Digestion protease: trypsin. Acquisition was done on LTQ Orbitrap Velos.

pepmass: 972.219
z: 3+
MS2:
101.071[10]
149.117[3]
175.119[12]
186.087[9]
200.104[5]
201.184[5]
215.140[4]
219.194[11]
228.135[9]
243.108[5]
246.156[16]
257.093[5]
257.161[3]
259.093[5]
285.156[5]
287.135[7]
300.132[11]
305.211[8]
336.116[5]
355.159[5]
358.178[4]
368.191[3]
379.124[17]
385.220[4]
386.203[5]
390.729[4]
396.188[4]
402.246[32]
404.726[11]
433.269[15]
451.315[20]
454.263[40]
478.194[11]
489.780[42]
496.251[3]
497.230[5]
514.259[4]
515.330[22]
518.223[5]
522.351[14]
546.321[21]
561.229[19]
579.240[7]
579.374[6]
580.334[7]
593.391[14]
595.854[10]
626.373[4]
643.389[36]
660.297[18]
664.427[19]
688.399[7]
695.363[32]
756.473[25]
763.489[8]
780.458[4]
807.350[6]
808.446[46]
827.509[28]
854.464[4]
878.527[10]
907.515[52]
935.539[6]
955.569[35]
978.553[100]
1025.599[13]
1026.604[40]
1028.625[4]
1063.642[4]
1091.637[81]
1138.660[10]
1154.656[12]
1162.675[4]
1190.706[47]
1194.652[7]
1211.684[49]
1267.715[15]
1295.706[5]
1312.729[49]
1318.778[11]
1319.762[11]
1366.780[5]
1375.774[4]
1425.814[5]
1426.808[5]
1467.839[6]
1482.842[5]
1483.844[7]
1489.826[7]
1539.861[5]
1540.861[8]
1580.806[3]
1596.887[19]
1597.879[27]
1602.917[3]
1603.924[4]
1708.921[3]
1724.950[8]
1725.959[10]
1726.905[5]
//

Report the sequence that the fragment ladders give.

The precursor, m/z 972.219 with charge state 3+, has neutral mass 2913.635 Da.

y series read C-terminus first; origin at water plus a proton (19.018):
y1 175.119: +156.101 = R
y2 246.156: +71.037 = A
y(n) 402.246: +156.090 = a gap that may be R, or G + V (this step gives no order)
y(n) 515.330: +113.084 = L/I
y(n) 643.389: +128.059 = Q
y(n) 756.473: +113.084 = L/I
y(n) 827.509: +71.036 = A
y(n) 955.569: +128.060 = Q
y(n) 1026.604: +71.035 = A
y(n) 1154.656: +128.052 = Q
y(n) 1211.684: +57.028 = G
y(n) 1312.729: +101.045 = T
y(n) 1425.814: +113.085 = L/I
y(n) 1482.842: +57.028 = G
y(n) 1539.861: +57.019 = G
y(n) 1596.887: +57.026 = G
y(n) 1724.950: +128.063 = Q
Beyond the last y ion, up to the whole peptide (MH+): 1189.69 = a gap, not read here

The b ladder begins at 1.007 (a proton) and is read from the N-terminus:
b1 433.269: +432.262 = Q with the terminal +304.21
b2 580.334: +147.065 = F
b3 695.363: +115.029 = D
b4 808.446: +113.083 = L/I
b5 907.515: +99.069 = V
b6 978.553: +71.038 = A
b7 1091.637: +113.084 = L/I
b8 1190.706: +99.069 = V
b9 1318.778: +128.072 = Q
b(n) 1489.826: +171.048 = a gap that may be G + N (this step gives no order)
b(n) 1602.917: +113.091 = L/I

Combined: [+304.2054]-QFDLVALVQGGGLTGQAQALQL<gap 156.090>AR. These steps give only the mass of each gap. Mass does not tell L from I, so L stands for either.

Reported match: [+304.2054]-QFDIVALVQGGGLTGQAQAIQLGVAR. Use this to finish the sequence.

- GV: calculated 156.090, observed 156.090
The peptide's calculated mass is 2913.634 Da.

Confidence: 99%
Peak identities:
mz,ion
101.07,immonium Q
175.12,y1
186.09,internal QG
200.10,internal QA
215.14,internal LT
228.14,internal VQ
243.11,internal QGG
246.16,y2
285.16,internal VQG
287.14,internal TGQ
300.13,internal QGGG
305.21,tag ion
385.22,y4-NH3
402.25,y4
433.27,b1
515.33,y5
580.33,b2
643.39,y6
695.36,b3
756.47,y7
780.46,a4
808.45,b4
827.51,y8
854.46,y18-NH3++
907.52,b5
955.57,y9
978.55,b6
1026.60,y10
1063.64,a7
1091.64,b7
1154.66,y11
1190.71,b8
1194.65,y12-NH3
1211.68,y12
1295.71,y13-NH3
1312.73,y13
1318.78,b9
1375.77,b10
1425.81,y14
1426.81,y14 isotope
1482.84,y15
1483.84,y15 isotope
1489.83,b12
1539.86,y16
1540.86,y16 isotope
1596.89,y17
1597.88,y17 isotope
1602.92,b13
1603.92,b13 isotope
1724.95,y18
1725.96,y18 isotope